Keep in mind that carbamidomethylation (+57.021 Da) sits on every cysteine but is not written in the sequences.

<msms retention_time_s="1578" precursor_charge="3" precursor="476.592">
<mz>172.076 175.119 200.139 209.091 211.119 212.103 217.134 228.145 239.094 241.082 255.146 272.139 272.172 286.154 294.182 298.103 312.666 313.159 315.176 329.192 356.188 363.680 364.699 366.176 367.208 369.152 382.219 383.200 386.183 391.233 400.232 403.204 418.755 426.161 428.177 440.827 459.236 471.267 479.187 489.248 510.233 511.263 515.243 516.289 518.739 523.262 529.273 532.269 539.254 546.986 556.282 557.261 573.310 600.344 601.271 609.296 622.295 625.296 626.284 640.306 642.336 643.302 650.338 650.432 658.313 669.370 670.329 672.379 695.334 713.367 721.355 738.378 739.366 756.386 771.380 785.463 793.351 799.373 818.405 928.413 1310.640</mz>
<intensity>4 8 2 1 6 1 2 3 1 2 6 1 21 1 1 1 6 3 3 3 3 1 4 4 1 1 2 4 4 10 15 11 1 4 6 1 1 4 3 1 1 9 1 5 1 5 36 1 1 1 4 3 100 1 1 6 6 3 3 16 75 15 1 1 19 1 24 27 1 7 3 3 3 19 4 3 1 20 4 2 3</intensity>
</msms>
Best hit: AKEGEQLVGLNNR
Est. probability: 0.99
Modifications: none
Chemical formula: C59H102N20O21
Bond coverage: 8 of 12
Precursor neutral mass: 1426.754 Da
Residues the ladder does not order: A1-K2, E3-E5
Peak identities: y(5) 573.310 | y(6) 672.379 | b(7) 756.386 | b(6) 643.302 | y(3) 403.204 | y(1) 175.119 | y(4) 516.289 | y(5)-NH3 556.282 | b(7)-H2O 738.378 | y(7) 785.463 | b(6)-NH3 626.284 | b(7)-NH3 739.366 | b(6)-H2O 625.296 | b(2) 200.139 | y(2)-NH3 272.139 | b(5) 515.243
Probable second peptide in the scan: DKDIHPNTDPFK/3 at m/z 476.24, with y(2) 294.182 | y(3) 391.233 | b(5) 609.296 | y(6) 721.355 | y(7) 818.405

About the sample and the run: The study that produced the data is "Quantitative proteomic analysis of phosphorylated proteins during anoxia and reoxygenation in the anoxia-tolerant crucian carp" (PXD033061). The analysed material came from Carassius carassius. Sample details: material: brain; extract: phosphopeptides (TiO2 enrichment). The enzyme used for digestion was trypsin. Spectrometer: Q Exactive.